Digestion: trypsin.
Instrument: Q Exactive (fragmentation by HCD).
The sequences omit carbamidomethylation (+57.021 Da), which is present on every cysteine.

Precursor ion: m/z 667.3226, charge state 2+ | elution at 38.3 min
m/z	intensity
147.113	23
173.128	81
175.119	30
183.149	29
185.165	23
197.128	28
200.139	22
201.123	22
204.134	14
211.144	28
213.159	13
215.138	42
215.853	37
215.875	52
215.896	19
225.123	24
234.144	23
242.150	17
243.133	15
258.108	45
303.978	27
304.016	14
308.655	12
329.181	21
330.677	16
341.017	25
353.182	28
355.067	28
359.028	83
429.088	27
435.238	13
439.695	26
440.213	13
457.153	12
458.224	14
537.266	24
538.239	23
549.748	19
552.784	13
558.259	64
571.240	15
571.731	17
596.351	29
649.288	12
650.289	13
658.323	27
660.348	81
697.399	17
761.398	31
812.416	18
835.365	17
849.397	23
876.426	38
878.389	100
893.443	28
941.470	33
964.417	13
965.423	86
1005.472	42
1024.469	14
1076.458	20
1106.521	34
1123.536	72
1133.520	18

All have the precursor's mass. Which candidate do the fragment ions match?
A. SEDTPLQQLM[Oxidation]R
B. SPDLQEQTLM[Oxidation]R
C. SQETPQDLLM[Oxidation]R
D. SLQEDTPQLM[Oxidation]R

D, which is SLQEDTPQLM[Oxidation]R. b and y ions matched to peaks: 2 for A, 2 for B, 2 for C and 11 for D.

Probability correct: 0.99
Fragment assignments:
a2	173.128
y1	175.119
b2	201.123
b3	329.181
y5++	330.677
y3	435.238
b4-H2O	440.213
b4	458.224
y9-H2O++	558.259
y5-CH4SO	596.351
precursor-H2O++	658.323
y5	660.348
y6-CH4SO	697.399
y6	761.398
y7	876.426
y8-CH4SO	941.470
y8	1005.472
y9	1133.520